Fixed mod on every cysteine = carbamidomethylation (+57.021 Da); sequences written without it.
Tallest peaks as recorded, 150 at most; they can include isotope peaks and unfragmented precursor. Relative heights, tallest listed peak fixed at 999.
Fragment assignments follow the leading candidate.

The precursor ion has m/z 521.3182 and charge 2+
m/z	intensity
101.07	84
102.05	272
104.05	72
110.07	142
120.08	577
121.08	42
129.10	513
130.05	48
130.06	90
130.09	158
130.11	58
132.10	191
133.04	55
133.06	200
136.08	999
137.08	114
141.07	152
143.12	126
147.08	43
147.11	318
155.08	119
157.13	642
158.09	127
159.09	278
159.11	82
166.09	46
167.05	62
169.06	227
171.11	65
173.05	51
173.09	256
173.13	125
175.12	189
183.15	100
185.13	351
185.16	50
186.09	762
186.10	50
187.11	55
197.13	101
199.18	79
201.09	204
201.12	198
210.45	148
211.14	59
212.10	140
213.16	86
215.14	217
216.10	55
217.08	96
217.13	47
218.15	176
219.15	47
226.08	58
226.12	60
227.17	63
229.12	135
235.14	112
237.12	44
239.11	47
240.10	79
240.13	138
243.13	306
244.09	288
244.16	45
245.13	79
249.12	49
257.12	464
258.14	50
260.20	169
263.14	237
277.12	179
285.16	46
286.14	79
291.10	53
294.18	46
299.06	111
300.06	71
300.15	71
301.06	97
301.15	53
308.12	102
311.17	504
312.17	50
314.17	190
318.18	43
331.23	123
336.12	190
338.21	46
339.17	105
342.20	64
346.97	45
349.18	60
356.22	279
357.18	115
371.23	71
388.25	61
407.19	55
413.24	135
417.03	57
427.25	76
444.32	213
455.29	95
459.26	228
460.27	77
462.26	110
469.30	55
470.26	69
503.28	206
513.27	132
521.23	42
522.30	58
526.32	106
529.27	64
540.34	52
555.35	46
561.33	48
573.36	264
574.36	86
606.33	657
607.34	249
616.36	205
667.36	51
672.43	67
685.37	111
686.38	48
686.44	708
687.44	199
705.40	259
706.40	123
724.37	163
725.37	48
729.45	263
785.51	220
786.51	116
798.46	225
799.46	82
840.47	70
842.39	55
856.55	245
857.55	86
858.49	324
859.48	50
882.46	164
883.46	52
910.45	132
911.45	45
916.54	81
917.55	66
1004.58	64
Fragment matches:
m/z 147.11: y1
m/z 218.15: y2
m/z 331.23: y3
m/z 444.32: y4
m/z 573.36: y5
m/z 686.44: y6
m/z 785.51: y7
m/z 856.55: y8
m/z 186.09: b2
m/z 257.12: b3
m/z 129.10: y1-18
m/z 130.09: y1-17
m/z 201.12: y2-17
m/z 555.35: y5-18
m/z 169.06: b2-17
m/z 239.11: b3-18
m/z 240.10: b3-17
m/z 339.17: b4-17
m/z 158.09: a2
m/z 285.16: internal-NAV
m/z 338.21: internal-IEL-18
m/z 342.20: internal-VIE
m/z 356.22: internal-IEL
m/z 413.24: internal-AVIE
m/z 427.25: internal-ELLA
m/z 455.29: internal-VIEL
m/z 469.30: internal-IELL
m/z 102.05: Imm-E
m/z 574.36: y5 13C
m/z 687.44: y6 13C
m/z 786.51: y7 13C
m/z 857.55: y8 13C
Sequence: ANAVIELLAK (confident)
Molecular formula: C47H84N12O14; Calculated monoisotopic mass: 1040.6230 Da; Matched intensity: 29%; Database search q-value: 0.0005; Precursor neutral mass: 1040.622 Da; Peptide ends: one end was not made by the enzyme; Order not shown by the fragments: A1-N2

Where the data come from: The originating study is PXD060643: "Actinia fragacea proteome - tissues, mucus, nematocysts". The sample was prepared from Actinia fragacea. Proteins were subjected to digestion with trypsin. Instrument used: Q Exactive HF. Fragmentation used: HCD.